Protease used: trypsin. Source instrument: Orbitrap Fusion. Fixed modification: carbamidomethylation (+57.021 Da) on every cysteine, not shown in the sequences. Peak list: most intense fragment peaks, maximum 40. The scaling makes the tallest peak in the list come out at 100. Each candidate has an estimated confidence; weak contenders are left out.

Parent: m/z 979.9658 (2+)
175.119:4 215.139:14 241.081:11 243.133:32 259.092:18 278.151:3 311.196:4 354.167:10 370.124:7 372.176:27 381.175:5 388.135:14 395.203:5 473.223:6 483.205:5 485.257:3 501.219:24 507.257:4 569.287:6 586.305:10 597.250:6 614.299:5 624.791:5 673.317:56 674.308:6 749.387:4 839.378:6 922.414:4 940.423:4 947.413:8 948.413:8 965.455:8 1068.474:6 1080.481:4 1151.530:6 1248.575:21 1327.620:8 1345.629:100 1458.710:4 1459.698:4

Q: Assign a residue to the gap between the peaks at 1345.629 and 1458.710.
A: Between the peaks lies a gap of 113.081, matching leucine or isoleucine (L/I), for which the residue mass is 113.084.

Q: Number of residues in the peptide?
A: It has 17 residues.

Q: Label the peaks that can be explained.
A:
278.15 y2
507.26 y4
749.39 y6
965.46 y8
1080.48 y9
1151.53 y10
1248.58 y11
624.79 y11^2+
1345.63 y12
673.32 y12^2+
1458.71 y13
243.13 b2
372.18 b3
501.22 b4
614.30 b5
1327.62 y12-H2O
354.17 b3-H2O
483.21 b4-H2O
215.14 a2
473.22 a4
586.31 a5
241.08 int. EE-H2O
259.09 int. EE
370.12 int. EEE-H2O
381.18 int. PPAD
388.14 int. EEE
597.25 int. PPADTD

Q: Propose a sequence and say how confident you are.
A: LEEELPPADTDELTQMK, secure

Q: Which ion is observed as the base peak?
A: That peak, m/z 1345.629, is y12: the last 12 residues (PPADTDELTQMK), charge 1+.

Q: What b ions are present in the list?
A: b2, b3, b4 and b5.

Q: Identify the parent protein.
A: PpiC domain-containing protein (SPO2145, Q5LRI3, Ruegeria pomeroyi), residues 554 to 570.

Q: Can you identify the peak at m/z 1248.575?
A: m/z 1248.575 is due to y11, that is, the last 11 residues (PADTDELTQMK), charge 1+.